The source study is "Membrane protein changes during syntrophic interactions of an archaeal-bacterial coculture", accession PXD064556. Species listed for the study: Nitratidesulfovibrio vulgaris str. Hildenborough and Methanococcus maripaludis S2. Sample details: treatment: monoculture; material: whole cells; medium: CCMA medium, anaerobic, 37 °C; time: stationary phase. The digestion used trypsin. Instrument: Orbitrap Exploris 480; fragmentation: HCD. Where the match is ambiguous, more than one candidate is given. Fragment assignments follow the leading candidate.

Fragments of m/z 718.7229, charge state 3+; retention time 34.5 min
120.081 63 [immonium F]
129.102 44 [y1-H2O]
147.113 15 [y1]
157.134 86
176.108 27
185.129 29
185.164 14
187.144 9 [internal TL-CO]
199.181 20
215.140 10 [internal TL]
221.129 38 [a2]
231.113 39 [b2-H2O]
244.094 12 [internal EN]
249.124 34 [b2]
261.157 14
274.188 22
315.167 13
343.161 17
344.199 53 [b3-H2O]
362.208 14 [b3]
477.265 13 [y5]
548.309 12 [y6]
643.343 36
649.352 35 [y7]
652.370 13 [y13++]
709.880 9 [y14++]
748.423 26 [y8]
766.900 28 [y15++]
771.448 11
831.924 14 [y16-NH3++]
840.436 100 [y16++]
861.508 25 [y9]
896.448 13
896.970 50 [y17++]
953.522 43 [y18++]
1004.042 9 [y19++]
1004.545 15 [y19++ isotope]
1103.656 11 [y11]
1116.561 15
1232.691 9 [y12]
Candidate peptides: {"FTLIFNDAENKLVTATGTAK": "99%"}
Theoretical neutral mass: 2153.1368 Da; Error: +4.7 ppm; Share of listed intensity explained: 70%; Bonds covered: 15 of 19; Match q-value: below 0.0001; Source protein: Conserved hypothetical archaeal protein (MMP0344, Q6M0C7); Protein positions: 63-82; Protein's organism: Methanococcus maripaludis; Precursor neutral mass: 2153.147 Da